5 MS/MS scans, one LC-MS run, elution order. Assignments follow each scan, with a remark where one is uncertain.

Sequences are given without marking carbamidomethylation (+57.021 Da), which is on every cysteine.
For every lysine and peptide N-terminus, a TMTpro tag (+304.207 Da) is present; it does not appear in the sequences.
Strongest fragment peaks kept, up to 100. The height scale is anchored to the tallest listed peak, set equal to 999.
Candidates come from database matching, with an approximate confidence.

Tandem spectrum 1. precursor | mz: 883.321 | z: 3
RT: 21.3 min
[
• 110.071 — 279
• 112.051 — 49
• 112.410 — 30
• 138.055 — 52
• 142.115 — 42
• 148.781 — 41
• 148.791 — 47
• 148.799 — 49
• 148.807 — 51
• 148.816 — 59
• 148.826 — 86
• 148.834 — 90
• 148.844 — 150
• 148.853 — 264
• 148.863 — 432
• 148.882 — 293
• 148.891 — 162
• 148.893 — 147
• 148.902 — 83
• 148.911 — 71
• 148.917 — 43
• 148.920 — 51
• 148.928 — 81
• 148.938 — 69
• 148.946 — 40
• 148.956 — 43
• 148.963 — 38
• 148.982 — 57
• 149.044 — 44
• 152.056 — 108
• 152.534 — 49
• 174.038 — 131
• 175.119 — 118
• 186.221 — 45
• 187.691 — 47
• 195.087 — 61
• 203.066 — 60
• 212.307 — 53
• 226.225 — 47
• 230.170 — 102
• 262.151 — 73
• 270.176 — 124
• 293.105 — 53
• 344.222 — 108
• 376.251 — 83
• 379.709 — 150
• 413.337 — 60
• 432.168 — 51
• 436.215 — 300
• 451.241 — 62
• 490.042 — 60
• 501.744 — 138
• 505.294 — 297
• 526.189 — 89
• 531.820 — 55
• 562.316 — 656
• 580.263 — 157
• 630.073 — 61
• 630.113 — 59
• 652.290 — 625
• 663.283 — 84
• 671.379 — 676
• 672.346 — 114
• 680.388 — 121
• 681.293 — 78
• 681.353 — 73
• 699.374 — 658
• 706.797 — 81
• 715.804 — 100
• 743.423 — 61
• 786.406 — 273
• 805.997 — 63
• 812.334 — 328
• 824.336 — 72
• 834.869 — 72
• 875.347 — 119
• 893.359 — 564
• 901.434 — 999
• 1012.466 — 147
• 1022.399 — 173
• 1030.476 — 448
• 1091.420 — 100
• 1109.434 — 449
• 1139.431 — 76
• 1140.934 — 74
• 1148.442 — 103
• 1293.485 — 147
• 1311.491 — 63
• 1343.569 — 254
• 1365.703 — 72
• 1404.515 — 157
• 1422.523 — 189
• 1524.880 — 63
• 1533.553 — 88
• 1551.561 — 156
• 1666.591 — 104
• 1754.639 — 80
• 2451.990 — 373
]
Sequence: AEGHSDEES[+79.9663]DSEGS[+79.9663]DSESSSR (85%) or AEGHSDEESDS[+79.9663]EGS[+79.9663]DSESSSR (15%)
Too few site-determining ions to place the modification firmly.
Modifications: phosphorylation on S9 and phosphorylation on S14
Calculated monoisotopic mass: 2646.9405 Da
Share of listed intensity explained: 50%
Observed mass: 2646.941 Da
Residues whose order the peaks leave open: S9-D15, S16-E17
Peak assignments (top candidate): 110.071: immonium H | 175.119: y1 | 195.087: int(GH) | 203.066: int(SD) | 262.151: y2 | 376.251: b1 | 436.215: y4 | 505.294: b2 | 562.316: b3 | 580.263: b8^2 | 652.290: y6 | 671.379: a4 | 699.374: b4 | 715.804: b11-H3PO4^2 | 786.406: b5 | 893.359: y9-H3PO4 | 901.434: b6 | 1012.466: b7-H2O | 1022.399: y10-H3PO4 | 1030.476: b7 | 1109.434: y11-H3PO4 | 1343.569: b10-H3PO4

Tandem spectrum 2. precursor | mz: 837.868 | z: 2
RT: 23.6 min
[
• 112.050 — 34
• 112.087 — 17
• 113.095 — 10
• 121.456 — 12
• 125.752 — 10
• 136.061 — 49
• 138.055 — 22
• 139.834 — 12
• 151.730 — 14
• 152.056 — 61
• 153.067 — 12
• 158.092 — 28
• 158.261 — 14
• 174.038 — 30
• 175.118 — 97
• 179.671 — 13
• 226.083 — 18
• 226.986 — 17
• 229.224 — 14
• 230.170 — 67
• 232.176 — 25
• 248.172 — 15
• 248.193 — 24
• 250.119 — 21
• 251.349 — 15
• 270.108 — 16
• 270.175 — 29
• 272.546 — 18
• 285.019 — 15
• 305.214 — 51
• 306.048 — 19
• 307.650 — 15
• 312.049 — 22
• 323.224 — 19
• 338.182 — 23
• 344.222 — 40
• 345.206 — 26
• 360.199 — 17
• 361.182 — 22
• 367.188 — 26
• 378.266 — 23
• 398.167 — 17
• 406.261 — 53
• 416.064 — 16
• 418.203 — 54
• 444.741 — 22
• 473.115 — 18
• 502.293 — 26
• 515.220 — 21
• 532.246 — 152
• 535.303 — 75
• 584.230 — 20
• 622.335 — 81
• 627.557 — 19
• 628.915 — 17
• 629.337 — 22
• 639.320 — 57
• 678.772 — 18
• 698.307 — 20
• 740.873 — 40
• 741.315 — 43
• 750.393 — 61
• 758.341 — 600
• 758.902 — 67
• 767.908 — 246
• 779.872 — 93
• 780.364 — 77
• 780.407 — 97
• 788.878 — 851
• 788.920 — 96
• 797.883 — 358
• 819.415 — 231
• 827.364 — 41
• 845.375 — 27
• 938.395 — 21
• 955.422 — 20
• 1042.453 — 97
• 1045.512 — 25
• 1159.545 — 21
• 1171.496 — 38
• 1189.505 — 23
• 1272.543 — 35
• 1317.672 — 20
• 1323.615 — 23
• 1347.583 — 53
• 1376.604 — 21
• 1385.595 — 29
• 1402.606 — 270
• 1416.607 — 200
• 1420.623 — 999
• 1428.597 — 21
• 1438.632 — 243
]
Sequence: TESQS[+79.9663]PENGGER (99%)
Modifications: phosphorylation on S5
Calculated monoisotopic mass: 1673.7219 Da
Share of listed intensity explained: 40%
Observed mass: 1673.721 Da
Residues whose order the peaks leave open: P6-E7, G10-E11
Peak assignments: 112.087: immonium R-NH3 | 158.092: y1-NH3 | 175.118: y1 | 305.214: cleaved tag | 361.182: y3 | 378.266: a1 | 398.167: int(PENG) | 406.261: b1 | 418.203: y4 | 515.220: y5-NH3 | 532.246: y5 | 535.303: b2 | 584.230: int(PENGGE) | 622.335: b3 | 741.315: y7-NH3 | 750.393: b4 | 758.341: y7 | 788.878: precursor-H3PO4^2 | 819.415: b5-H3PO4 | 827.364: y8-H3PO4 | 955.422: y9-H3PO4 | 1042.453: y10-H3PO4 | 1045.512: b7-H3PO4 | 1159.545: b8-H3PO4 | 1171.496: y11-H3PO4

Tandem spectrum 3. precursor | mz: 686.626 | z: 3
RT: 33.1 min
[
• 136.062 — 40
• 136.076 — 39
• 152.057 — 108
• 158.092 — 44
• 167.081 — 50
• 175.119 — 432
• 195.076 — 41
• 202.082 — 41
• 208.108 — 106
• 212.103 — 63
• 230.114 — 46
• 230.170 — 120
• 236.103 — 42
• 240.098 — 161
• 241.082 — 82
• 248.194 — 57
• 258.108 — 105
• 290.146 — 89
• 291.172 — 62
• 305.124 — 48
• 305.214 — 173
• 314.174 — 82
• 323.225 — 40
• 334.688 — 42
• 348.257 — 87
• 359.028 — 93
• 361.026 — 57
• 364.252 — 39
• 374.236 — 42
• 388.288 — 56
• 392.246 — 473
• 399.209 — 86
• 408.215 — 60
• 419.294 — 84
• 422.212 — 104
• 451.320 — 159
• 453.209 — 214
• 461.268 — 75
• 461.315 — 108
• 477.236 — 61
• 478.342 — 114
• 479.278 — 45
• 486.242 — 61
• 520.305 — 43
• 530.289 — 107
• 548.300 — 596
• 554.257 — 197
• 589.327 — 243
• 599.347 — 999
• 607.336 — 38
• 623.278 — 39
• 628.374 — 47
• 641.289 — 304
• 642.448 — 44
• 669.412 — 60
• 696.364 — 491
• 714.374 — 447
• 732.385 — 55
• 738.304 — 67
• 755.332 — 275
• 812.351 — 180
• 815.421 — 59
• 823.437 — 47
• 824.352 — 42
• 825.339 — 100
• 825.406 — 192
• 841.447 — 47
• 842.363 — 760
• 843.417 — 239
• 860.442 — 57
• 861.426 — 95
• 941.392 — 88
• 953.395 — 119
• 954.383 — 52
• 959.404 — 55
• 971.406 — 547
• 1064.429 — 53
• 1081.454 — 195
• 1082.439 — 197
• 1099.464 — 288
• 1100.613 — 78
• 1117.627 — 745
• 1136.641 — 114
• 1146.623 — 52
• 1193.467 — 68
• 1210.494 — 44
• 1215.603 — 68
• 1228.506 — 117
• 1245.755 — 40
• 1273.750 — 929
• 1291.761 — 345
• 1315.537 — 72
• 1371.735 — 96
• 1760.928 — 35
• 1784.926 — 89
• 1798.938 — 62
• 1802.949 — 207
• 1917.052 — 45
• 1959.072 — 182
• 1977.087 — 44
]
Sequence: SSS[+79.9663]PSEQESNSTYDR (98%)
Modifications: phosphorylation on S3
Calculated monoisotopic mass: 2056.8547 Da
Share of listed intensity explained: 41%
Observed mass: 2056.856 Da
Residues whose order the peaks leave open: S3-P4
Peak assignments: 136.076: immonium Y | 158.092: y1-NH3 | 175.119: y1 | 290.146: y2 | 305.214: cleaved tag | 364.252: a1 | 392.246: b1 | 453.209: y3 | 461.268: b2-H2O | 479.278: b2 | 548.300: b3-H3PO4 | 554.257: y4 | 623.278: y5-H2O | 641.289: y5 | 732.385: b5-H3PO4 | 738.304: y6-NH3 | 755.332: y6 | 812.351: b5-H2O | 824.352: y7-H2O | 825.339: y7-NH3 | 842.363: y7 | 861.426: b6-H3PO4 | 941.392: b6-H2O | 953.395: y8-H2O | 954.383: y8-NH3 | 959.404: b6 | 971.406: y8 | 1081.454: y9-H2O | 1082.439: y9-NH3 | 1099.464: y9 | 1210.494: y10-H2O | 1228.506: y10 | 1315.537: y11

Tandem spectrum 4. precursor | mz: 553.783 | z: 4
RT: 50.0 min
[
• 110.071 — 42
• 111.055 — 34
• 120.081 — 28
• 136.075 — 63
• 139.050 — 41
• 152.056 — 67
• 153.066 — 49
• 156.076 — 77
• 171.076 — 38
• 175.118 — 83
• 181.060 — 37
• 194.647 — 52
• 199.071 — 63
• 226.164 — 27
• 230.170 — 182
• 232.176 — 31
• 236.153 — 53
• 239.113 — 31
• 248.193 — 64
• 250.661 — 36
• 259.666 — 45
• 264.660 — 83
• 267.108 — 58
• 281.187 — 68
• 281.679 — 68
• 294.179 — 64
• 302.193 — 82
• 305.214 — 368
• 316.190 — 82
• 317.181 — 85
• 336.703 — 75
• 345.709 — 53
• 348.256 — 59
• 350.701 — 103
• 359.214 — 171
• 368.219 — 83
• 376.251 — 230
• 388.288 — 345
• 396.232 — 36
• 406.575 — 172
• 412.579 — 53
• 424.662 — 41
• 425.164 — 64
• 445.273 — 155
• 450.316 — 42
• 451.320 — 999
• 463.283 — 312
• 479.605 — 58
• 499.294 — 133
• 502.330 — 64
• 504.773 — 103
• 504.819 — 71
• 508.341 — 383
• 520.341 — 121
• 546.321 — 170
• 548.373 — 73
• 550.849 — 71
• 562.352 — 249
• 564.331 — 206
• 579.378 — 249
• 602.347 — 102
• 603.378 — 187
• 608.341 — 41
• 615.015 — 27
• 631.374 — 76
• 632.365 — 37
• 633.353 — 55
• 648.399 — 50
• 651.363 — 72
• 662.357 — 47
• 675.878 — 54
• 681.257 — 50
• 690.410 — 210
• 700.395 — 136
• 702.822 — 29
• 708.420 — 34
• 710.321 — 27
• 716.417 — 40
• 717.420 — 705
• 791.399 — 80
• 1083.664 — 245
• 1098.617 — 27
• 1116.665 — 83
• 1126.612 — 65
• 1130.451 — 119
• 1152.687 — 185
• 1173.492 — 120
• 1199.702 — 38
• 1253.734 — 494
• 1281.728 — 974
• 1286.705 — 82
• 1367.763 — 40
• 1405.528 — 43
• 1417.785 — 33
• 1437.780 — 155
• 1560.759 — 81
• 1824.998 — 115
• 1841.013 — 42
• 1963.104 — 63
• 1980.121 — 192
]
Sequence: ASTSKS[+79.9663]ESS[+79.9663]QK (80%) or ASTSKS[+79.9663]ES[+79.9663]SQK (15%)
Too few site-determining ions to place the modification firmly.
Observed mass: 2211.103 Da
Peak assignments (top candidate): 226.164: y1^2 | 281.679: y2-NH3^2 | 305.214: cleaved tag | 348.256: a1 | 368.219: y4-H3PO4^2 | 376.251: b1 | 445.273: b2-H2O | 451.320: y1 | 463.283: b2 | 546.321: b3-H2O | 562.352: y2-NH3 | 564.331: b3 | 579.378: y2 | 633.353: b4-H2O | 648.399: y3-H3PO4 | 651.363: b4 | 708.420: int(STSK) | 1083.664: b5 | 1152.687: b6-H3PO4 | 1281.728: b7-H3PO4

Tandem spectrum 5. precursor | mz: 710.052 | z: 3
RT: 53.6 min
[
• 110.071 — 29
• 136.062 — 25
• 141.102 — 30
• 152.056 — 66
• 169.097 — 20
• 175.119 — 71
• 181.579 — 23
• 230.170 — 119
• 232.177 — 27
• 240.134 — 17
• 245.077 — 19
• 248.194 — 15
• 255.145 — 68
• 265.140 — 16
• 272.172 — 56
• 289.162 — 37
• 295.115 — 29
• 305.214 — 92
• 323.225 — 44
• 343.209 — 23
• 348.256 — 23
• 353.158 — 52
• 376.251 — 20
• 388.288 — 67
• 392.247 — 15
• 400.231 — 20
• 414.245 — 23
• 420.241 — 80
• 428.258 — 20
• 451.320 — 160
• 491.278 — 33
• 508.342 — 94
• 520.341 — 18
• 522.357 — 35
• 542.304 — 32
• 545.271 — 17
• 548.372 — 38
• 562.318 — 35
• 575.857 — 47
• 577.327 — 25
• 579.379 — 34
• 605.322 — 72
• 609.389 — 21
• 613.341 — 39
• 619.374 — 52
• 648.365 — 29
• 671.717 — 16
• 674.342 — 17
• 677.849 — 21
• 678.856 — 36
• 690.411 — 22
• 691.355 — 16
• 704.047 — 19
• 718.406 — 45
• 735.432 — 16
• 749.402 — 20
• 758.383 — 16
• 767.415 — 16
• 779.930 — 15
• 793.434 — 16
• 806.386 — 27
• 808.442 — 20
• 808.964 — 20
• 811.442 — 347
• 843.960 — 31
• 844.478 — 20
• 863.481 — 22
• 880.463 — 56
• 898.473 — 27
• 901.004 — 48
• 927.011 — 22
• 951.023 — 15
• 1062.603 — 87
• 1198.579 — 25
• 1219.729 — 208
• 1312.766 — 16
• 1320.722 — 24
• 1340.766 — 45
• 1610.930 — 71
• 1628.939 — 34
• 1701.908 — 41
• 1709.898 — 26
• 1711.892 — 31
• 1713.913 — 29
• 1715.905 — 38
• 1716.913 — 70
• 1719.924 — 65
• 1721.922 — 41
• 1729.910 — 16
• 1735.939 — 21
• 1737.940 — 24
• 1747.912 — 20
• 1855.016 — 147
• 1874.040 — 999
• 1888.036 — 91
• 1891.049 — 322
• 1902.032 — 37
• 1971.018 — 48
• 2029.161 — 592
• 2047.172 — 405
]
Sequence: DANIKS[+79.9663]PTAQAAPR (98%)
Modifications: phosphorylation on S6
Calculated monoisotopic mass: 2127.1335 Da
Share of listed intensity explained: 24%
Observed mass: 2127.134 Da
Residues whose order the peaks leave open: P7-T8
Peak assignments: 175.119: y1 | 240.134: int(AAP) | 255.145: y2-NH3 | 272.172: y2 | 305.214: cleaved tag | 343.209: y3 | 392.247: a1 | 414.245: y4 | 420.241: b1 | 491.278: b2 | 542.304: y5 | 575.857: b5^2 | 577.327: a3 | 605.322: b3 | 613.341: y6 | 690.411: a4 | 704.047: precursor-H2O^3 | 718.406: b4 | 749.402: b8-H2O^2 | 793.434: y8-H2O | 808.964: b10-H3PO4^2 | 811.442: y8 | 844.478: b11-H3PO4^2 | 880.463: y9-H3PO4 | 1219.729: b6-H3PO4 | 1312.766: y10-H3PO4 | 1610.930: y13-H3PO4

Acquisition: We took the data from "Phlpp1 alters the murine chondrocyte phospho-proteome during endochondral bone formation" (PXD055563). Organism(s): Mus musculus. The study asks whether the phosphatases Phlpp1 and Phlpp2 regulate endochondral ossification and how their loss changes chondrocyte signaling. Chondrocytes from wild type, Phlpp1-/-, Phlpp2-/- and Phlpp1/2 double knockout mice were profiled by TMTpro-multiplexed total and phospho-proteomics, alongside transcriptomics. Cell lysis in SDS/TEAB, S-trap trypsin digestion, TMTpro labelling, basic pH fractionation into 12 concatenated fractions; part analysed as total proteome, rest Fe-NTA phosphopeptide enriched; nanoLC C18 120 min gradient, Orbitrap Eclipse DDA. Recorded for this sample: material: chondrocytes; extract: phosphopeptide enriched (Fe-NTA); fraction: 10. Cleavage enzyme: trypsin.